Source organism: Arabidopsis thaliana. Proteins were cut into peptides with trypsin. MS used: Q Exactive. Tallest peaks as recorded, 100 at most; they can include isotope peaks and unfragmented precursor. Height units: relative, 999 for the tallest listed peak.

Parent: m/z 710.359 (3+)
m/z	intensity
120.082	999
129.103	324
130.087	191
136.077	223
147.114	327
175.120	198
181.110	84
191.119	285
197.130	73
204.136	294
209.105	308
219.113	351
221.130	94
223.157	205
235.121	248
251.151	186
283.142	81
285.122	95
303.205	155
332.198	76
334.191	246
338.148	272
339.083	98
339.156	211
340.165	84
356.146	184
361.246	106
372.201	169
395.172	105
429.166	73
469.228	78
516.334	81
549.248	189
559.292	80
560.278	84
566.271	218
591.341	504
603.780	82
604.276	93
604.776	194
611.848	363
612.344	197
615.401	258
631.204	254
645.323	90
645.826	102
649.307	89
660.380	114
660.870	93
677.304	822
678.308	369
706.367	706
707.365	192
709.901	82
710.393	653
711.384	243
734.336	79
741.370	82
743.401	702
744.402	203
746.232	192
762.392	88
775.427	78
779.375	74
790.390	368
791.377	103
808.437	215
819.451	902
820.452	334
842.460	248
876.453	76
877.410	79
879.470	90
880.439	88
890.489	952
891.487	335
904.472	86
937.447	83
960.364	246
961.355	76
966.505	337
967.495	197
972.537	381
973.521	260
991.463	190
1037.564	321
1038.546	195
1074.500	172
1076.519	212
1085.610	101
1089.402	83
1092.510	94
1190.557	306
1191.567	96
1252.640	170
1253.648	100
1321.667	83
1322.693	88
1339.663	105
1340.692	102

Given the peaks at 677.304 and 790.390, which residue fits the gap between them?
The gap is 113.086, which matches leucine or isoleucine (L/I), residue mass 113.084.

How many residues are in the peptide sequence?
A total of 21 residues.

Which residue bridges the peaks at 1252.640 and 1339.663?
A difference of 87.023 is observed; it matches serine (S), residue mass 87.032.

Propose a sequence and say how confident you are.
AHEGPGQLSGGTFALDTETLK
Match confidence: almost certain, 99%

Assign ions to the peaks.
147.114 y1+
361.246 y3+
591.341 y5+
706.367 y6+
819.451 y7+
890.489 y8+
1037.564 y9+
1252.640 y12+
1339.663 y13+
209.105 b2+
338.148 b3+
395.172 b4+
549.248 b6+
677.304 b7+
339.156 b7++
790.390 b8+
877.410 b9+
991.463 b11+
1092.510 b12+
129.103 y1-H2O+
130.087 y1-NH3+
1321.667 y13-H2O+
1074.500 b12-H2O+
181.110 a2+
649.307 a7+
762.392 a8+
191.119 internal-FA-CO
219.113 internal-FA
283.142 internal-PGQ
332.198 internal-FAL
340.165 internal-GPGQ
120.082 F immonium
678.308 b7+ isotope
707.365 y6+ isotope
820.452 y7+ isotope
891.487 y8+ isotope
1253.648 y12+ isotope

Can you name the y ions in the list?
y1, y3, y5, y6, y7, y8, y9, y12 and y13.

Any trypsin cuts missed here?
The peptide contains none.